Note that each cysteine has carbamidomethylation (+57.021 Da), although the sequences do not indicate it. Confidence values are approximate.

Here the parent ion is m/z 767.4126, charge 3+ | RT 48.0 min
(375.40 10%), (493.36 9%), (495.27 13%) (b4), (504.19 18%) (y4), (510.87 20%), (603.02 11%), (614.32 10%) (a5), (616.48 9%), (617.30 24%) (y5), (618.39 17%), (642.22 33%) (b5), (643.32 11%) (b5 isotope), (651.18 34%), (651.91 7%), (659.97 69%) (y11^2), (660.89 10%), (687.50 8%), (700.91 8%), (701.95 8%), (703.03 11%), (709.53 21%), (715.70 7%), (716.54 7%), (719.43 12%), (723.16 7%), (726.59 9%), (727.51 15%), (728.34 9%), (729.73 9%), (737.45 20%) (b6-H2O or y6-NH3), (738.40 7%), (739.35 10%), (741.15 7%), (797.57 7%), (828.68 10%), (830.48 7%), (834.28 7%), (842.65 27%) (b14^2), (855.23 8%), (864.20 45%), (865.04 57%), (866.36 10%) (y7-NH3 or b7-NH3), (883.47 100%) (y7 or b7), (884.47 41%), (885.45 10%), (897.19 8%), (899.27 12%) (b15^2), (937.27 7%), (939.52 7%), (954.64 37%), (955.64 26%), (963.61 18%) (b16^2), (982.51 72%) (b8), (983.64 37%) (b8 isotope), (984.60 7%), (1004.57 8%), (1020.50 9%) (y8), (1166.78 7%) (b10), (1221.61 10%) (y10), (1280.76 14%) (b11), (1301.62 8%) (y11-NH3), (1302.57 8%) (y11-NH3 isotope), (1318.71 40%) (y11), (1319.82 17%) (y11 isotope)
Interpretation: RLPQFLQVPSNHEHIEVTR
P(correct): 99%
PTMs: none | Calculated monoisotopic mass: 2299.2185 Da | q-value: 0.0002 | Precursor neutral mass: 2299.216 Da

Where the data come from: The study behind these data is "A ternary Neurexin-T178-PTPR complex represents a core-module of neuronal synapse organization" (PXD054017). Organisms in this study: Mus musculus and Rattus norvegicus. Sample conditions: material: brain membrane fraction; treatment: affinity purification with anti-GBRG2; method: Orbitrap Elite, CID top10. Proteolysis: trypsin. Fragment masses are of low resolution, good to about 0.5 m/z.